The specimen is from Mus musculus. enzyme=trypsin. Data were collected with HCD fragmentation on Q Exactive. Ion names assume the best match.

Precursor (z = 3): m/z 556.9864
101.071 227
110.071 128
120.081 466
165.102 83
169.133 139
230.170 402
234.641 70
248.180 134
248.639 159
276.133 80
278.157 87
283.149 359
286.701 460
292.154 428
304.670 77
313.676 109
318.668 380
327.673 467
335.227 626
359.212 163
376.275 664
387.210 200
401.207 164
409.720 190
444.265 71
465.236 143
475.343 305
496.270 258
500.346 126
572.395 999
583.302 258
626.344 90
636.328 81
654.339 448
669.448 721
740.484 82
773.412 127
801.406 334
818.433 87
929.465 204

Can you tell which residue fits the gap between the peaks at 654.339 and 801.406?
The spacing comes out at 147.067. That corresponds to phenylalanine (F), residue mass 147.068.

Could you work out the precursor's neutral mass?
Subtract 1.00728 from the m/z and multiply the result by 3: 1667.937 Da.

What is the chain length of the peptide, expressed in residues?
Residues: 11.

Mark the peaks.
{"y1": 376.28, "y2": 475.34, "y3": 572.40, "y3²⁺": 286.70, "y4": 669.45, "y4²⁺": 335.23, "y5": 740.48, "b1": 359.21, "b2": 496.27, "b2²⁺": 248.64, "b3": 583.30, "b3²⁺": 292.15, "b4": 654.34, "b4²⁺": 327.67, "b5": 801.41, "b5²⁺": 401.21, "b6": 929.47, "b6²⁺": 465.24, "b3-H2O²⁺": 283.15, "b4-H2O": 636.33, "b4-H2O²⁺": 318.67, "a4": 626.34, "a5": 773.41, "int. FQ": 276.13, "immonium Q": 101.07, "immonium H": 110.07, "immonium F": 120.08, "tag ion": 230.17}

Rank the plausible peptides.
[TMT6plex]-EHSAFQAPPVK[TMT6plex]
Certainty: near certain, 99%

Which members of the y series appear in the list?
y1, y2, y3, y4 and y5.

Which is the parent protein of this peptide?
Translocating chain-associated membrane protein 1 (Tram1, Q91V04), residues 325 to 335.

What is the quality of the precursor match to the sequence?
Calculation gives m/z 556.9873, hence an error of -1.6 ppm.

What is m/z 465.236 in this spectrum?
The ion b6²⁺ accounts for m/z 465.236: the first 6 residues (EHSAFQ), charge 2+.